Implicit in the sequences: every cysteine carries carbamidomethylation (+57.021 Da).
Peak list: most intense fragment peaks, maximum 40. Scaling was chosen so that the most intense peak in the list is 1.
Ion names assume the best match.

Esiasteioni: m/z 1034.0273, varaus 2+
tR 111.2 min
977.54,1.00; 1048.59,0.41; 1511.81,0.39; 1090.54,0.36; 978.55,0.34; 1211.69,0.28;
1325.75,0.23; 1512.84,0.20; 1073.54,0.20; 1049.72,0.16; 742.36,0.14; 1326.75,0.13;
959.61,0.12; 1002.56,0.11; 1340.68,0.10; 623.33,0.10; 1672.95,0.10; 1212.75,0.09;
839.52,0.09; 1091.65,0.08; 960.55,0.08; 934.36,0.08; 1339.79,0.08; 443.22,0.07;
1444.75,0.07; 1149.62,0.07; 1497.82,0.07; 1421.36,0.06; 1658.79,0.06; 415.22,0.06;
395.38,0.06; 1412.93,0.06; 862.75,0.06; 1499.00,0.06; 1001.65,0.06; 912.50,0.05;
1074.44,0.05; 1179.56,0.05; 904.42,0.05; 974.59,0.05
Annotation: 395.38 y3, 623.33 y5, 977.54 y9, 1048.59 y10, 1211.69 y11, 1325.75 y12, 1511.81 y13, 443.22 b4, 742.36 b6, 1090.54 b9, 1444.75 b13, 1672.95 b15, 959.61 y9-H2O, 839.52 b7-NH3, 1001.65 b8-H2O, 1002.56 b8-NH3, 1073.54 b9-NH3, 415.22 a4, 978.55 y9 iso1, 1049.72 y10 iso1, 1074.44 b9-NH3 iso1, 1091.65 b9 iso1, 1212.75 y11 iso1, 1326.75 y12 iso1, 1512.84 y13 iso1
Peptide: AEEIIWNYAPSGIDIFTK (confidence 99%)
Protein: Ceruloplasmin (CP, P00450)
Position in protein: 378-395

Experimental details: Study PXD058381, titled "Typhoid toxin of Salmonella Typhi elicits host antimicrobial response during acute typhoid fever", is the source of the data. Biological source: Homo sapiens. Plasma proteomics of human participants challenged with wild-type toxigenic or toxin-negative Salmonella Typhi, compared with uninfected baseline samples. The study asks which host proteins are released in response to typhoid toxin during bacteraemia. Conditions of this sample: material: blood plasma, immunodepleted of 14 abundant proteins. Enzyme: trypsin. Setup: LTQ Orbitrap Elite, CID. The fragment scans are low resolution (about ±0.5 m/z).